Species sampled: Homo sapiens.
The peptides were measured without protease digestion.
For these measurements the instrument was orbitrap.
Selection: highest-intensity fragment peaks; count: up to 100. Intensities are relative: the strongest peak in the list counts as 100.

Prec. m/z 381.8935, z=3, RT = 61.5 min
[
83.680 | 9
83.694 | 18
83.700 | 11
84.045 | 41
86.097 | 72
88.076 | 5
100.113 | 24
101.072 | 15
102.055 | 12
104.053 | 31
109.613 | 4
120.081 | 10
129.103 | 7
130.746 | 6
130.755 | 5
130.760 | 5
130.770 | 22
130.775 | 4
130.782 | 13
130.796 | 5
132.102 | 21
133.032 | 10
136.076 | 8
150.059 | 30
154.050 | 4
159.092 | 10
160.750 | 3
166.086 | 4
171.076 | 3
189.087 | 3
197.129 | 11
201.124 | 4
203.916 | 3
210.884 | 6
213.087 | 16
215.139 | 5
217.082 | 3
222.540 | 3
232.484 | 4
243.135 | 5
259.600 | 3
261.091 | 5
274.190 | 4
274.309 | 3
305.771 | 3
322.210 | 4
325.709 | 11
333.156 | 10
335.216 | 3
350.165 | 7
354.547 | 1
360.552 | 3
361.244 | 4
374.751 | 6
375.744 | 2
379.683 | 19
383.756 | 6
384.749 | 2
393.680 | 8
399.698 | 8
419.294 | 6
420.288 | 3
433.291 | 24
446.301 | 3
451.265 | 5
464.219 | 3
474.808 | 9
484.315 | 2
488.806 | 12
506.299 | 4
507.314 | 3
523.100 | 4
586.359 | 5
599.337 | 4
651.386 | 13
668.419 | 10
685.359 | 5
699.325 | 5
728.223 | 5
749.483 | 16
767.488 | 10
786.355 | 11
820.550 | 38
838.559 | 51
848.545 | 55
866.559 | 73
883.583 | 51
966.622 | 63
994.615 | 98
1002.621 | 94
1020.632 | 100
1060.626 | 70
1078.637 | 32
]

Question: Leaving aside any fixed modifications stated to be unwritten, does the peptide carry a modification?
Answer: No, none.

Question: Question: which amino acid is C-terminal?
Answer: Methionine [M].

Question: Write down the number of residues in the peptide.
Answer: Length: 9 residues.

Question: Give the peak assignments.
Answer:
| m/z | ion |
|---|---|
| 150.059 | y1 |
| 451.265 | y7++ |
| 243.135 | b2 |
| 668.419 | b5 |
| 767.488 | b6 |
| 866.559 | b7 |
| 994.615 | b8 |
| 261.091 | y2-NH3 |
| 651.386 | b5-NH3 |
| 325.709 | b5-H2O++ |
| 749.483 | b6-H2O |
| 848.545 | b7-H2O |
| 488.806 | b8-H2O++ |
| 102.055 | a1 |
| 215.139 | a2 |
| 838.559 | a7 |
| 966.622 | a8 |
| 84.045 | Imm-E-H2O |
| 86.097 | Imm-L/I |
| 101.072 | Imm-Q |
| 104.053 | Imm-M |

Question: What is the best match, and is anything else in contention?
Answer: EIRIRVVQM (firm)

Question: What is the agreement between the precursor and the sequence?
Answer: The error is -0.6 ppm, given a calculated m/z of 381.8937.